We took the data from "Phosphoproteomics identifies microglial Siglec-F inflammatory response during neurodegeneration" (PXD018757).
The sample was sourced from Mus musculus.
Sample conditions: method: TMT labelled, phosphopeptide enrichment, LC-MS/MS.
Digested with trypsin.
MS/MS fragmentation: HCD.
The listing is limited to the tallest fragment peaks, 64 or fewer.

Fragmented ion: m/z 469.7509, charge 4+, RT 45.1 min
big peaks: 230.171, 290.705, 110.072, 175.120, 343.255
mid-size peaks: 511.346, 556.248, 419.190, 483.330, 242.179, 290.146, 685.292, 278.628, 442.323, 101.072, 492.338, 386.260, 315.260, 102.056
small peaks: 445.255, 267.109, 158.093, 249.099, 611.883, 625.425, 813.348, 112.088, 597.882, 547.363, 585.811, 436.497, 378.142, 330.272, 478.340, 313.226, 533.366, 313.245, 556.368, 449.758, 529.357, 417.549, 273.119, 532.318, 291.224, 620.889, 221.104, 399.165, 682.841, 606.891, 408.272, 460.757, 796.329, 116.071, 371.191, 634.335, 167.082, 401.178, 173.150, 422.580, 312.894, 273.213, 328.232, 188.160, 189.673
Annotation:
- 101.072: imm Q
- 102.056: imm E
- 110.072: imm H
- 112.088: imm R-NH3
- 158.093: y1-NH3
- 175.120: y1
- 230.171: tag ion
- 249.099: int. EH-H2O
- 267.109: int. EH
- 273.119: y2-NH3
- 278.628: y4++
- 290.146: y2
- 315.260: a1
- 343.255: b1
- 401.178: y3-H2O
- 419.190: y3
- 442.323: b2
- 445.255: prec-H3PO4++++
- 483.330: b5-H3PO4++
- 511.346: b3-H3PO4
- 532.318: b5++
- 547.363: b6-H3PO4++
- 556.248: y4
- 585.811: y7++
- 611.883: b7-H3PO4++
- 634.335: y8++
- 685.292: y5
- 796.329: y6-NH3
- 813.348: y6
Matches:
  (+229.16)-IVS(+79.97)PK(+229.16)QEHEDR: 99%
Mods: a TMT 6/10/11-plex tag on the N-terminus, phosphorylation on S3 and a TMT 6/10/11-plex tag on K5
Elemental formula: C72[13C]8H133N20[15N]2O27P
Calculated mass: 1874.9657 Da
Mass error: +4.7 ppm
Backbone bonds with an ion: 10 of 10
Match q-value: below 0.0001
Organism: Mus musculus
Precursor neutral mass: 1874.974 Da